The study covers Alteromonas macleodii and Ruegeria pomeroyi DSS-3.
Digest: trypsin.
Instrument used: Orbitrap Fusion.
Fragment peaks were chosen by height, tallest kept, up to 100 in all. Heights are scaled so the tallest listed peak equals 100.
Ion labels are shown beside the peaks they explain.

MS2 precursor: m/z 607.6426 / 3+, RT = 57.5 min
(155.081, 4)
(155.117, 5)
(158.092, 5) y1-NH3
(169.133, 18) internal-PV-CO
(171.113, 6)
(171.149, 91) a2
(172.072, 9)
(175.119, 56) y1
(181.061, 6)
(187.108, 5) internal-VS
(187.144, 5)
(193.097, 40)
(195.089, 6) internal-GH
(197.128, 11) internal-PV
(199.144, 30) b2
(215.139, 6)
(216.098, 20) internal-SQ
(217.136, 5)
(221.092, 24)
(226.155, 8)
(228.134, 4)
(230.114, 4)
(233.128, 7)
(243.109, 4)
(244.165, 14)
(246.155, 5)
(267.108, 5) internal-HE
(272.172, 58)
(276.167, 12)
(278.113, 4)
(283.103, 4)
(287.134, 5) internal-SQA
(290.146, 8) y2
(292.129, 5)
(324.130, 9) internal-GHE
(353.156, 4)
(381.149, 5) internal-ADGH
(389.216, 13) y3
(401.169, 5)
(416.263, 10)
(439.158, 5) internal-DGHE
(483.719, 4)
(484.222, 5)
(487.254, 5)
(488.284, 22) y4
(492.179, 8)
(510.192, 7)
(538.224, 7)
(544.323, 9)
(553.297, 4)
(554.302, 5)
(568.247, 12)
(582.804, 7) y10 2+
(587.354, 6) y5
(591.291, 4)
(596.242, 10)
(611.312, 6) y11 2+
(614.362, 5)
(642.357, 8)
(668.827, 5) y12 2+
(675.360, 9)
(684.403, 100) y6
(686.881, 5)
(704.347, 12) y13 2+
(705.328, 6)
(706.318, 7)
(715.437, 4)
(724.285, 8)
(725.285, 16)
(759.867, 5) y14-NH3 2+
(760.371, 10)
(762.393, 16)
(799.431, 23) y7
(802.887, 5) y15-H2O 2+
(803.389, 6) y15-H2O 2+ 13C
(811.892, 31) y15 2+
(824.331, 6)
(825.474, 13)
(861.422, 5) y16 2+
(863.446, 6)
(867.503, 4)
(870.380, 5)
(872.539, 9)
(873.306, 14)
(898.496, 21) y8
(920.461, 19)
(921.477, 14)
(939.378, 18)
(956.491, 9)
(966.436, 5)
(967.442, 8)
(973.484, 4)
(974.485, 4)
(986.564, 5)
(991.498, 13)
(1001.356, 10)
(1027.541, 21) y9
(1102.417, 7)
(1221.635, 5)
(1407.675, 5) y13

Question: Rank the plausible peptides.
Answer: {"VVSQADGHEVDPVVVDR": 0.99}
Looks chimeric with: GYAGTSMQGIAR (2+), giving 221.092 [b2], 246.155 [y2], 292.129 [b3], 416.263 [y4], 544.323 [y5], 675.360 [y6], 762.393 [y7], 863.446 [y8], 920.461 [y9], 966.436 [b10], 991.498 [y10]